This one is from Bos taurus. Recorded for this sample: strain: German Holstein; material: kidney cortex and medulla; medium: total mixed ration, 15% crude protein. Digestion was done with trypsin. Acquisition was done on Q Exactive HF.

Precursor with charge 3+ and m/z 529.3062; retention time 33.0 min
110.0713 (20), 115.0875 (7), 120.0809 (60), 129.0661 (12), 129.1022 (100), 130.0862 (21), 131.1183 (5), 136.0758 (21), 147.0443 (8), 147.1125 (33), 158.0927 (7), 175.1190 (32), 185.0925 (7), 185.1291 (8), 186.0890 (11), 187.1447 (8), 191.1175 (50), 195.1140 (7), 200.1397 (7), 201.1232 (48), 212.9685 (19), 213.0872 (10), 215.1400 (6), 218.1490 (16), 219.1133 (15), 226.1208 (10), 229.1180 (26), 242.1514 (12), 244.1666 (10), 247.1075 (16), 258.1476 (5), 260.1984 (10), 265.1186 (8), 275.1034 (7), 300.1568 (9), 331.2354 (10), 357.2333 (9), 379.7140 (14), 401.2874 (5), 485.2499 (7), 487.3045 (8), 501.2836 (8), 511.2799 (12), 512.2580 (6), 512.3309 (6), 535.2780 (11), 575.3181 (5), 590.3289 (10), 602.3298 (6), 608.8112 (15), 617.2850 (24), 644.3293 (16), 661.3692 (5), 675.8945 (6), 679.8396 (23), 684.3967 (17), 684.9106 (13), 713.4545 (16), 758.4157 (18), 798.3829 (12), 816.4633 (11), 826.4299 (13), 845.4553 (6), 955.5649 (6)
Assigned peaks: {"imm(F)": 120.0809, "y1-H2O": 129.1022, "y1-NH3": 130.0862, "y1": 147.1125, "a2": 191.1175, "y2-H2O": 200.1397, "y2-NH3": 201.1232, "y2": 218.1490, "b2": 219.1133, "y3": 331.2354, "y7 2+": 357.2333, "b5-H2O": 485.2499, "y13-NH3 2+": 675.8945, "y13 2+": 684.3967, "y7": 713.4545, "y9": 955.5649}
Assignment: AFGQVKNQPTAIIAK, probability 0.90
PTMs: none; Formula: C72H120N20O20; Calculated mass: 1584.8988 Da; Explained intensity: 43%; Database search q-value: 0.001; Protein: Transketolase (TKT, Q6B855); Organism: Bos taurus; Order not fixed by the main ion series: A1-F2, G3-K6, N7-Q8, P9-I12